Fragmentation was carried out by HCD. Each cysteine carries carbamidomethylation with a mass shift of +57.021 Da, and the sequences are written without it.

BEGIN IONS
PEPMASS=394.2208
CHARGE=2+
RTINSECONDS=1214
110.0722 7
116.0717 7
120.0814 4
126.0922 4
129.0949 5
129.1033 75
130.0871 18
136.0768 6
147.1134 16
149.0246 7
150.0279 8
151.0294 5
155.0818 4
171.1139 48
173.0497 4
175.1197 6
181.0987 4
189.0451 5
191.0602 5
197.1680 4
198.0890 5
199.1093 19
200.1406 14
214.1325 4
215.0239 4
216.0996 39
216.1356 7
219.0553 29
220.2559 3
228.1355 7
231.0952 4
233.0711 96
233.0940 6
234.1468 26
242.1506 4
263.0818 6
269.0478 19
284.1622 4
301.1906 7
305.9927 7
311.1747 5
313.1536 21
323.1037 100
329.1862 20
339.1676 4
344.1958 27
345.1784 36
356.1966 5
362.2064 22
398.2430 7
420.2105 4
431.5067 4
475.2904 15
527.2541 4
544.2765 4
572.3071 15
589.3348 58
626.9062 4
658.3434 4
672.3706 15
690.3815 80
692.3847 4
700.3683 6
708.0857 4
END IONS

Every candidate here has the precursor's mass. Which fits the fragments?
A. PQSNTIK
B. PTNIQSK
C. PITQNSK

B
Matched b and y ion counts: 4 for A, 8 for B and 3 for C.

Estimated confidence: secure
Peak identities: 147.1134 (y1); 234.1468 (y2); 362.2064 (y3); 475.2904 (y4); 589.3348 (y5); 690.3815 (y6); 199.1093 (b2); 313.1536 (b3); 129.1033 (y1-H2O); 130.0871 (y1-NH3); 216.1356 (y2-H2O); 344.1958 (y3-H2O); 345.1784 (y3-NH3); 572.3071 (y5-NH3); 672.3706 (y6-H2O); 181.0987 (b2-H2O); 171.1139 (a2); 198.0890 (int TN-H2O); 200.1406 (int NI-CO); 216.0996 (int TN); 228.1355 (int NI); 242.1506 (int IQ); 311.1747 (int TNI-H2O); 329.1862 (int TNI); 356.1966 (int NIQ)